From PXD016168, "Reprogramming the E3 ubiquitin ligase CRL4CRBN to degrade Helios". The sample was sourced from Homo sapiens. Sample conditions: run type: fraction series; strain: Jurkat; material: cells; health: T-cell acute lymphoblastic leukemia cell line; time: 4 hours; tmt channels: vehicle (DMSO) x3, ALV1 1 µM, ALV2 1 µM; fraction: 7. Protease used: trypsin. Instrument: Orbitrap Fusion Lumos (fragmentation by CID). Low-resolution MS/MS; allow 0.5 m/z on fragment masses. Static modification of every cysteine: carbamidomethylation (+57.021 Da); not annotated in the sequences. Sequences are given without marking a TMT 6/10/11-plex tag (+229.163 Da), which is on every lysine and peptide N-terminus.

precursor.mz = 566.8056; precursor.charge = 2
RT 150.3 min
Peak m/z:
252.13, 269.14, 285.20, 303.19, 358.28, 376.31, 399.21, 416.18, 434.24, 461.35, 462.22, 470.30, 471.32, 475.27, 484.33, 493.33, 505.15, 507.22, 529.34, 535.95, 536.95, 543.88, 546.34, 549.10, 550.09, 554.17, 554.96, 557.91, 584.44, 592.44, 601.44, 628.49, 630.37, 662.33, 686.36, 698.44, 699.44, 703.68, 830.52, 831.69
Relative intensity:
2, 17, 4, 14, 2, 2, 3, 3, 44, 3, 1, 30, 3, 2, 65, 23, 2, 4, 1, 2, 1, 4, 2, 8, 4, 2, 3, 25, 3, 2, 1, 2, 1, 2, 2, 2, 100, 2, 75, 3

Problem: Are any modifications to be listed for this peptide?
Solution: Nope.

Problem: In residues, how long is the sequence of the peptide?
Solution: 7 amino acid residues.

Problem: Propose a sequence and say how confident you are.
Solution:
#1 QLLDMHF	almost certain, 99%

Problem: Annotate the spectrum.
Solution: y2-18 (285.20) | y2 (303.19) | y3-18 (416.18) | y3 (434.24) | b2 (471.32) | b6^2+ (484.33) | y4 (549.10) | parent-18^2+ (557.91) | b3 (584.44) | b4 (699.44) | b5 (830.52) | b5 13C (831.69)

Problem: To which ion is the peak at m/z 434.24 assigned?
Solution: Identity of m/z 434.24: y3 - the last 3 residues (MHF), charge 1+.

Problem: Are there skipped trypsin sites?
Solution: None.

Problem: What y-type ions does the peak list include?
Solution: y2, y3 and y4.

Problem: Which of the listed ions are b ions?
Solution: b2, b3, b4, b5 and b6.